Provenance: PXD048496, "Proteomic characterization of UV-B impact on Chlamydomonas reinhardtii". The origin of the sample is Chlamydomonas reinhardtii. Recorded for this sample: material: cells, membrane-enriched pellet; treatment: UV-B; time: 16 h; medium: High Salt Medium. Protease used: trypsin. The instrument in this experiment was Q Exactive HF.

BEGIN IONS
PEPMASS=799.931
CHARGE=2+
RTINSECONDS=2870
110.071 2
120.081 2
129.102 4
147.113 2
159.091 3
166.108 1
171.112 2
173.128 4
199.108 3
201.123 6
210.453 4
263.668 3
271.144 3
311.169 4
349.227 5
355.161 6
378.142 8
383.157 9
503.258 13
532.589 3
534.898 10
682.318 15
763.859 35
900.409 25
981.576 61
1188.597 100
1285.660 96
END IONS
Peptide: TVLPPGAEFIAGGGNAK (prob. 0.90)
Chemical formula: C72H115N19O22
Theoretical neutral mass: 1597.8464 Da
Intensity explained: 54%
Bonds covered: 5 of 16
Organism: Chlamydomonas reinhardtii
Neutral mass: 1597.847 Da
Order taken from the database: T1-V2, P5-A11, G12-A16
Marked peaks: 120.08: immonium F | 129.10: y1-H2O | 147.11: y1 | 173.13: a2 | 201.12: b2 | 355.16: internal PGAE | 503.26: y6 | 1188.60: y13 | 1285.66: y14